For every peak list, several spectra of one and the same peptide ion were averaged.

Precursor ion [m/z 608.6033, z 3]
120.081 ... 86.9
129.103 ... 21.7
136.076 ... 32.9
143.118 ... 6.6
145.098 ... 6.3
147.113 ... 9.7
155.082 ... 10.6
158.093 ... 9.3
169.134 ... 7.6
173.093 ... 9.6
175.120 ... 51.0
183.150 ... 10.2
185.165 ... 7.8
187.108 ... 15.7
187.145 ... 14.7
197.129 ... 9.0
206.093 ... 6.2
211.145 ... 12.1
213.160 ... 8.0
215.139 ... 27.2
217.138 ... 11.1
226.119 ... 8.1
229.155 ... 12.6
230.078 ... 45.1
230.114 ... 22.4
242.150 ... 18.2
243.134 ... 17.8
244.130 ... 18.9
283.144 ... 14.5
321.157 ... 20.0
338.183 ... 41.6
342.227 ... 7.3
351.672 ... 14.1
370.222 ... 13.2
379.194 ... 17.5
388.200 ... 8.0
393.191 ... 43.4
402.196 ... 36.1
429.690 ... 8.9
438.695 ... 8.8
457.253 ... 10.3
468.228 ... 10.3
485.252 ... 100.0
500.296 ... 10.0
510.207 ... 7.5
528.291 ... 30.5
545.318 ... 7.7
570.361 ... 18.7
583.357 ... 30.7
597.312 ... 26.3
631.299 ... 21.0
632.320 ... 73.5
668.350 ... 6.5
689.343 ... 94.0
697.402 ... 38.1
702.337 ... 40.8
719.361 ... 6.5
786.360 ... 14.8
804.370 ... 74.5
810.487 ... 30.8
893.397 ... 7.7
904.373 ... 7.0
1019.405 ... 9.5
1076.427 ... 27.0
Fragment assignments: 485.252 [y3] | 689.343 [y5] | 120.081 [Imm-F] | 804.370 [y6] | 632.320 [y4] | 175.120 [y1] | 338.183 [y2] | 528.291 [b6] | 321.157 [y2-NH3] | 244.130 [GVS internal] | 187.108 [VS internal] | 786.360 [y6-H2O] | 370.222 [b4] | 155.082 [AT-H2O internal] | 468.228 [y3-NH3] | 457.253 [b5] | 500.296 [a6] | 173.093 [AT internal] | 158.093 [y1-NH3] | 226.119 [GVS-H2O internal] | 342.227 [a4] | 145.098 [AT-CO internal]
Shortlist:
- GRGVSAC(+57.02)ATC(+57.02)DGFFYR 99%
Monoisotopic mass: 1822.7879 Da | Backbone bonds with an ion: 9 of 15 | Source protein: Thioredoxin reductase (trxB, P0A9P4) | Residues: 130-145 | Protein's organism: Escherichia coli

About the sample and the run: Species: Escherichia coli. Precursors were fragmented using HCD.